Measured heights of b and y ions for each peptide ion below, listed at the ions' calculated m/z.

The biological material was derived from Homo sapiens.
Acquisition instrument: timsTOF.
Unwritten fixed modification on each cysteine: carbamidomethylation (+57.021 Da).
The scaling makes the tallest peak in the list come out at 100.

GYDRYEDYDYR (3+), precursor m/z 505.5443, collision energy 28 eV
338.182 [74] [y2], 453.209 [31] [y3], 492.220 [24] [b4],
590.257 [43] [y8^2], 616.273 [81] [y4], 647.770 [100] [y9^2],
655.283 [19] [b5], 729.302 [21] [y10^2], 731.299 [80] [y5],
784.326 [25] [b6], 860.342 [17] [y6], 899.353 [31] [b7],
1023.405 [35] [y7]

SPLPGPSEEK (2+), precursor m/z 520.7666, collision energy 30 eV
185.092 [30] [b2], 276.155 [66] [y2], 298.176 [39] [b3],
405.198 [21] [y3], 492.230 [27] [y4], 589.283 [60] [y5],
646.304 [55] [y6], 743.357 [100] [y7], 856.441 [24] [y8],
953.494 [8] [y9]

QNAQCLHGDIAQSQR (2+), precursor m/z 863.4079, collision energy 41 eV
243.109 [28] [b2], 390.210 [100] [y3], 702.389 [44] [y6],
874.438 [44] [y8], 1124.581 [26] [y10], 1284.611 [42] [y11]

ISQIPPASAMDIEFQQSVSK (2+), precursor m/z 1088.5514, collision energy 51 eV
329.182 [100] [b3], 420.245 [59] [y4], 442.266 [66] [b4],
794.441 [62] [b8], 865.478 [73] [b9], 996.518 [87] [b10],
1065.557 [39] [y9]

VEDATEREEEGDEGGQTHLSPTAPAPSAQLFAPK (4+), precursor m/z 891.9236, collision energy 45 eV
315.203 [95] [y3], 479.771 [83] [y9^2], 563.816 [62] [y11^2],
599.335 [48] [y12^2], 645.273 [17] [b6], 680.779 [56] [b12^2],
745.300 [68] [b13^2], 774.451 [9] [y7], 861.483 [29] [y8],
958.536 [92] [y9], 1029.573 [28] [y10], 1041.946 [61] [b19^2],
1085.462 [100] [b20^2], 1126.625 [67] [y11], 1184.512 [79] [b22^2],
1360.550 [50] [b12]

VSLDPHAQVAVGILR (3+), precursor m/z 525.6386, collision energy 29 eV
288.203 [7] [y2], 325.169 [77] [b6^2], 401.287 [58] [y3],
458.309 [42] [y4], 532.322 [41] [y10^2], 557.377 [100] [y5],
580.849 [75] [y11^2], 628.414 [53] [y6], 638.362 [54] [y12^2],
649.330 [18] [b6], 694.904 [25] [y13^2], 727.482 [42] [y7],
738.420 [93] [y14^2], 855.541 [26] [y8], 926.578 [31] [y9],
1018.532 [44] [b10]

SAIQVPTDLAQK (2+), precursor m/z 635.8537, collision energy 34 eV
346.208 [43] [y3], 400.219 [23] [b4], 499.287 [41] [b5],
675.367 [13] [y6], 772.420 [100] [y7], 871.488 [28] [y8],
999.547 [18] [y9], 1112.631 [8] [y10]

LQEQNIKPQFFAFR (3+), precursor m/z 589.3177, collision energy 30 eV
242.150 [68] [b2], 393.224 [49] [y3], 456.740 [100] [y7^2],
520.787 [71] [y8^2], 613.294 [6] [b5], 687.361 [41] [y5],
687.364 [52] [b11^2], 698.380 [68] [y11^2], 726.378 [39] [b6],
762.902 [74] [y12^2], 815.420 [42] [y6], 912.473 [40] [y7],
1040.568 [31] [y8], 1267.695 [18] [y10]

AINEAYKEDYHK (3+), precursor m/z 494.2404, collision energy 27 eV
284.172 [6] [y2], 410.203 [6] [y6^2], 428.214 [16] [b4],
447.235 [5] [y3], 491.735 [5] [y7^2], 499.251 [6] [b5],
527.254 [15] [y8^2], 562.262 [8] [y4], 591.775 [20] [y9^2],
648.796 [100] [y10^2], 691.305 [39] [y5], 705.338 [17] [y11^2],
819.400 [18] [y6], 982.463 [19] [y7], 1053.500 [24] [y8],
1182.543 [5] [y9], 1197.542 [7] [b10]

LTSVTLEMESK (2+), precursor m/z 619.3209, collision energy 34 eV
363.187 [86] [y3], 494.228 [86] [y4], 623.271 [79] [y5],
736.355 [56] [y6], 837.402 [100] [y7], 875.454 [23] [b8],
936.471 [61] [y8], 1023.503 [49] [y9], 1091.529 [26] [b10],
1124.550 [35] [y10]

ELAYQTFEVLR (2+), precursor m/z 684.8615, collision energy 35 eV
243.134 [56] [b2], 288.203 [41] [y2], 314.171 [27] [b3],
387.271 [19] [y3], 477.234 [32] [b4], 516.314 [82] [y4],
605.293 [63] [b5], 663.382 [54] [y5], 706.341 [31] [b6],
764.430 [93] [y6], 892.489 [100] [y7], 1055.552 [83] [y8],
1126.589 [45] [y9]